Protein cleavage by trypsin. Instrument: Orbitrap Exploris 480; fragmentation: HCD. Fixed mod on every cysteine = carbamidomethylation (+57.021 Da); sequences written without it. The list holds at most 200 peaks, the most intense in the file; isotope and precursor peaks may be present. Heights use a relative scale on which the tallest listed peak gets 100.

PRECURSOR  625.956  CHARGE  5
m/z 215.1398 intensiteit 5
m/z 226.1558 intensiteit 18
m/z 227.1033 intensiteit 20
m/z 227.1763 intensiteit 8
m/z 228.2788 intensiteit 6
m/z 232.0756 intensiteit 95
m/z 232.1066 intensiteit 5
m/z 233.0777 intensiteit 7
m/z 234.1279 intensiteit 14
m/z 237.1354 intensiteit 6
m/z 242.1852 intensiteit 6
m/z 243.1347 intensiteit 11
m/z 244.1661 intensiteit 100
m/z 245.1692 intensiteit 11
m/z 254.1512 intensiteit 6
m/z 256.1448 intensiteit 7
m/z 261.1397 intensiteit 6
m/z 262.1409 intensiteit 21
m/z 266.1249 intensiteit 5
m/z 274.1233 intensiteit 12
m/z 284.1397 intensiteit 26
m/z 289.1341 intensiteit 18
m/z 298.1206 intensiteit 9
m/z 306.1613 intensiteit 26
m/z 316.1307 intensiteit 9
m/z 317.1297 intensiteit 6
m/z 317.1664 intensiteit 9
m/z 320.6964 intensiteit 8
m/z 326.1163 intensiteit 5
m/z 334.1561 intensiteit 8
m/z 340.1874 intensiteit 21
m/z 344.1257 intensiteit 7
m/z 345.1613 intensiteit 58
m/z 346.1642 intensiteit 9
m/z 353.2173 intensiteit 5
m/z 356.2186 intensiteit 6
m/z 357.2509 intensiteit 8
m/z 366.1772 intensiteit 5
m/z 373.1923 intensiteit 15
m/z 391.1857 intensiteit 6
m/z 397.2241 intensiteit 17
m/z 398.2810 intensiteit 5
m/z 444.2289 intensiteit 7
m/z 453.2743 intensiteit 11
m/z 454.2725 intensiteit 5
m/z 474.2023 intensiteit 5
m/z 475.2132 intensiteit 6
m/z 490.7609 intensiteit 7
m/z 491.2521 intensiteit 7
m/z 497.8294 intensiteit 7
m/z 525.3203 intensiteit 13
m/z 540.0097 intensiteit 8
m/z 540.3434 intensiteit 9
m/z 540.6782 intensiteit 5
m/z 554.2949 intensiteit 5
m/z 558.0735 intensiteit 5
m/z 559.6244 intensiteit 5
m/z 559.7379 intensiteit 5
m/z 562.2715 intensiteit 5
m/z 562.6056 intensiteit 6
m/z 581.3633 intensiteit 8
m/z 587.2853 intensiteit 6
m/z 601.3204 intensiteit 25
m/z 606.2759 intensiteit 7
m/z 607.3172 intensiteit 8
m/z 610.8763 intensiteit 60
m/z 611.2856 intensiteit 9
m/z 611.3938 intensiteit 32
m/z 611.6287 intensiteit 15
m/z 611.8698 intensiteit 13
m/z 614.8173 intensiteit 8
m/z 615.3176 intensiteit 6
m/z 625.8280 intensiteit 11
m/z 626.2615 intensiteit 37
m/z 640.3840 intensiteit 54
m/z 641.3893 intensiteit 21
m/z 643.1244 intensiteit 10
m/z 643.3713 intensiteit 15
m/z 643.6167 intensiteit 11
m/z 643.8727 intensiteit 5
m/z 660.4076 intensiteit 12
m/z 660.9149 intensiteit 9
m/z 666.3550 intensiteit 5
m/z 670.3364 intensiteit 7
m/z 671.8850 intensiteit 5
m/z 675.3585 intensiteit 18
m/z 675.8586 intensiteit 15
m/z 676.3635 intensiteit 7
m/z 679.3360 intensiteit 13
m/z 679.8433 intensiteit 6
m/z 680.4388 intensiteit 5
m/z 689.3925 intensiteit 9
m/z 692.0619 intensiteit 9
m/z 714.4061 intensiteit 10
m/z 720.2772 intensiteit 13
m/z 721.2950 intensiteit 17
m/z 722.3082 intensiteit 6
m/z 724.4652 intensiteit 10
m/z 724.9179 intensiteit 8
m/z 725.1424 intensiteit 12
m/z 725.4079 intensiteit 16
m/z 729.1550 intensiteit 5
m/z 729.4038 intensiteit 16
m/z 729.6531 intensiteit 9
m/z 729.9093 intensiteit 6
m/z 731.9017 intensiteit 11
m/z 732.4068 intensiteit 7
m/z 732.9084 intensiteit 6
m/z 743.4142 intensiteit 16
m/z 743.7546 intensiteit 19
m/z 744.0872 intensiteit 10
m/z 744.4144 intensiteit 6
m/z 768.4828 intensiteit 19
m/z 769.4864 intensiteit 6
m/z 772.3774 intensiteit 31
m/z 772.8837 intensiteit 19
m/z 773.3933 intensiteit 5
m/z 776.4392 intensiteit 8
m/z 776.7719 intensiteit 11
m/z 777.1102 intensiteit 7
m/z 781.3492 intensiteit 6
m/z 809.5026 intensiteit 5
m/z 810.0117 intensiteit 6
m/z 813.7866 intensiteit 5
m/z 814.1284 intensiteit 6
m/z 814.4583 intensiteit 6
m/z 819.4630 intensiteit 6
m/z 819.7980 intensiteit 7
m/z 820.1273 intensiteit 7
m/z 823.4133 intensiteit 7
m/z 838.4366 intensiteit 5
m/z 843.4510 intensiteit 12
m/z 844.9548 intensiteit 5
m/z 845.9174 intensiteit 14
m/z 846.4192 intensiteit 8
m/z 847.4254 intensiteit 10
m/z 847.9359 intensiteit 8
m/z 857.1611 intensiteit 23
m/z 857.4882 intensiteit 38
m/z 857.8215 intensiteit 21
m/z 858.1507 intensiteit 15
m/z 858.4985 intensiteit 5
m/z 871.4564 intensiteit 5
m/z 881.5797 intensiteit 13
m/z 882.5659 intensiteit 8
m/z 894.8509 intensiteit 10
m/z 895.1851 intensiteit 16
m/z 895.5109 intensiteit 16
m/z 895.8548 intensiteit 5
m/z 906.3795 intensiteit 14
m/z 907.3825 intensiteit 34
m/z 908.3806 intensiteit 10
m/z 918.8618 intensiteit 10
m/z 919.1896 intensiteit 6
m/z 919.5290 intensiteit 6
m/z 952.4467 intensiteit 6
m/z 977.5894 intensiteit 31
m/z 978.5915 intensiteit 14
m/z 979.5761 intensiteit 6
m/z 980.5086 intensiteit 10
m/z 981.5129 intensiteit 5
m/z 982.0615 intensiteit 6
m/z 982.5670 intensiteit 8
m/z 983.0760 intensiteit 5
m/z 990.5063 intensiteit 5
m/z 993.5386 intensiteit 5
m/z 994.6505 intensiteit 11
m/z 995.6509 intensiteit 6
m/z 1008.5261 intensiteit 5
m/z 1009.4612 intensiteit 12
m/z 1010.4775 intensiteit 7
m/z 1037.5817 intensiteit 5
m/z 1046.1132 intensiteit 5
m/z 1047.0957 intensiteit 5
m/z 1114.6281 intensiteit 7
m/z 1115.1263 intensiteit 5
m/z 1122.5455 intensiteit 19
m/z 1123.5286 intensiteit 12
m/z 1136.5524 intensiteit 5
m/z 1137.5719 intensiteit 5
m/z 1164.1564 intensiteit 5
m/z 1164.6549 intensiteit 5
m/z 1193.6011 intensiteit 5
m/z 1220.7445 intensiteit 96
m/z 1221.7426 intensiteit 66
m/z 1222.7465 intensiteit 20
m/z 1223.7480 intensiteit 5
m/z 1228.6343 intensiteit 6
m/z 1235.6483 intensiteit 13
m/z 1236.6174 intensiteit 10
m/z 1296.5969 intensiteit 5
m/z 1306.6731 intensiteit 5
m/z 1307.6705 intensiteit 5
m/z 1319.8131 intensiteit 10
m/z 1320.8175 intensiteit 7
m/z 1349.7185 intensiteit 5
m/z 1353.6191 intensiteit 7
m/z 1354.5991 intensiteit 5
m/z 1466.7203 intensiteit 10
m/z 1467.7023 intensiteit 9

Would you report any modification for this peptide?
No.

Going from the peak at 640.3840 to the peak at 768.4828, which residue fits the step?
The difference is 128.0988, which corresponds to lysine (K), residue mass 128.0950.

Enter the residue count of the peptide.
Residues: 27.

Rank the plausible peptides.
VICAILEVHQTEDGIKVPEILKPWLPK - very strong, 99%

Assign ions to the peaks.
244.1661 y2, 1220.7445 y10, 1221.7426 y10 13C, 610.8763 y10(2+), 345.1613 internal ICA, 640.3840 y5, 857.4882 y22(3+) 13C, 857.1611 y22(3+), 857.8215 y22(3+) 13C2, 340.1874 internal PEI, 641.3893 y5 13C, 1222.7465 y10 13C2, 743.7546 y19(3+) 13C, 768.4828 y6, 226.1558 y2-18, 397.2241 internal PWL, 743.4142 y19(3+), 895.1851 y23(3+) 13C, 373.1923 b3, 858.1507 y22(3+) 13C3, 525.3203 y4-18, 660.4076 y11(2+), 994.6505 y8, 453.2743 internal PEIL, 245.1692 y2 13C, 776.7719 y20(3+) 13C, 1319.8131 y11, 724.4652 y12(2+), 744.0872 y19(3+) 13C2, 894.8509 y23(3+), 346.1642 internal ICA 13C, 660.9149 y11(2+) 13C, 540.3434 y14(3+) 13C, 540.0097 y14(3+), 776.4392 y20(3+), 581.3633 internal PEILK, 982.5670 y17(2+) 13C, 357.2509 y3, 320.6964 y5(2+), 819.7980 y21(3+) 13C, 1114.6281 y19(2+), 1320.8175 y11 13C, 820.1273 y21(3+) 13C2, 444.2289 b4, 777.1102 y20(3+) 13C2, 497.8294 y8(2+), 995.6509 y8 13C, 769.4864 y6 13C, 810.0117 y14(2+) 13C, 982.0615 y17(2+), 819.4630 y21(3+), 356.2186 internal ILE, 1037.5817 y18-17(2+), 983.0760 y17(2+) 13C2, 366.1772 internal EVH, 1115.1263 y19(2+) 13C, 540.6782 y14(3+) 13C2, 1164.6549 y20(2+) 13C, 809.5026 y14(2+), 1223.7480 y10 13C3, 1164.1564 y20(2+)